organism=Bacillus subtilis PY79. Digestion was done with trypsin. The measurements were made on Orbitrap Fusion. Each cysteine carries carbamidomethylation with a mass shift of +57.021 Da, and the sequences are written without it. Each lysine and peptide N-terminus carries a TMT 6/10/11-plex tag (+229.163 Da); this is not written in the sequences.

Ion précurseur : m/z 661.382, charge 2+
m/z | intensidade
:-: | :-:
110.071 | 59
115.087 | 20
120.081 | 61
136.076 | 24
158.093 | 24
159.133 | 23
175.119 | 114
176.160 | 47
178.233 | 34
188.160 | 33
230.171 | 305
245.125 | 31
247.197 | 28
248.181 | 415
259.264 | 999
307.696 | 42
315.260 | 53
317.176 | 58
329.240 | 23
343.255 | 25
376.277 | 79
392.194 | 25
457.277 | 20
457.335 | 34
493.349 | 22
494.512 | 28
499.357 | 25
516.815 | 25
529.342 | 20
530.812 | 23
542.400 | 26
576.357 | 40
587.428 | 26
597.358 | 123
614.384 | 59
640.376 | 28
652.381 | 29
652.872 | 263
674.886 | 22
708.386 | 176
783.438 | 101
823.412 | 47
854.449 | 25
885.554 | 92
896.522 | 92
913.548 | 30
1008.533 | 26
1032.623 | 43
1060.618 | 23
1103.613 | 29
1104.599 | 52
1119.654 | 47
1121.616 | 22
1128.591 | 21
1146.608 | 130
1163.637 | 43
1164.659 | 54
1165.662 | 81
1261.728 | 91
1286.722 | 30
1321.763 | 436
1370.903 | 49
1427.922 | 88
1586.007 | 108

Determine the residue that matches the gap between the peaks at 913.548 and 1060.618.
The gap equals 147.070 and corresponds to phenylalanine (F), which has a residue mass of 147.068.

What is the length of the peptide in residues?
Its length is 8 residues.

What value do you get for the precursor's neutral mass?
M = (m/z − 1.00728) × 2 = 1320.749 Da.

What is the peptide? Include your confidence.
LRDWLFSR
Confidence: 0.99

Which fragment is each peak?
120.081  immonium F
158.093  y1-NH3
175.119  y1
230.171  tag ion
245.125  y2-NH3
315.260  a1
343.255  b1
392.194  y3-NH3
457.277  b5 2+
499.357  b2
530.812  b6 2+
597.358  b3-NH3
614.384  b3
652.381  p-H2O 2+
652.872  p-NH3 2+
708.386  y5
783.438  b4-NH3
823.412  y6
885.554  a5
896.522  b5-NH3
913.548  b5
1032.623  a6
1060.618  b6
1321.763  p